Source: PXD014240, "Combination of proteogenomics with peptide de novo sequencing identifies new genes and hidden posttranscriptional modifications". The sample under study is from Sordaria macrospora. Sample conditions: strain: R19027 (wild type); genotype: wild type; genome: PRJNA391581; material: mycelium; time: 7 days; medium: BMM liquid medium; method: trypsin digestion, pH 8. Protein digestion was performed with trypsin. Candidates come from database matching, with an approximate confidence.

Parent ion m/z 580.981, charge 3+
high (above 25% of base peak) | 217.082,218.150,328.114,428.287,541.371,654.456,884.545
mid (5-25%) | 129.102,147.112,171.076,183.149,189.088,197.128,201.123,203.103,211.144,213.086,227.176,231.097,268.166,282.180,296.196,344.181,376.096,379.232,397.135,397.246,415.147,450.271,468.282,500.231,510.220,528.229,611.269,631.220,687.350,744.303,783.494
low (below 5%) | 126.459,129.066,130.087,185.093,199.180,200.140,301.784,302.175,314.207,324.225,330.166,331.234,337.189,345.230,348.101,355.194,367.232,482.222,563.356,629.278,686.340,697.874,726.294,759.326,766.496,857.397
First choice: TDIPDDSLTELLPIAK 98%
Modified residues: none; Intensity explained: 73%; Backbone bonds with an ion: 11 of 15; Protein: Adenosine 5'-monophosphoramidase HNT1 (SMACR_05912, A0A8S9A0D2); Species: Sordaria macrospora; Measured neutral mass: 1739.921 Da; Residues the ladder does not order: T1-D2, P4-S7
Interpreted peaks:
m/z 147.11: y1
m/z 218.15: y2
m/z 331.23: y3
m/z 428.29: y4
m/z 541.37: y5
m/z 654.46: y6
m/z 783.49: y7
m/z 884.55: y8
m/z 217.08: b2
m/z 330.17: b3
m/z 744.30: b7
m/z 129.10: y1-H2O
m/z 130.09: y1-NH3
m/z 200.14: y2-H2O
m/z 201.12: y2-NH3
m/z 314.21: y3-NH3
m/z 697.87: y13-NH3++
m/z 726.29: b7-H2O
m/z 189.09: a2
m/z 183.15: int IP-CO
m/z 185.09: int PD-CO
m/z 199.18: int LL-CO
m/z 203.10: int TE-CO
m/z 211.14: int IP
m/z 213.09: int PD
m/z 227.18: int LL
m/z 231.10: int TE
m/z 282.18: int PIA
m/z 324.23: int LLP
m/z 328.11: int PDD
m/z 344.18: int LTE
m/z 415.15: int PDDS
m/z 528.23: int PDDSL
m/z 629.28: int PDDSLT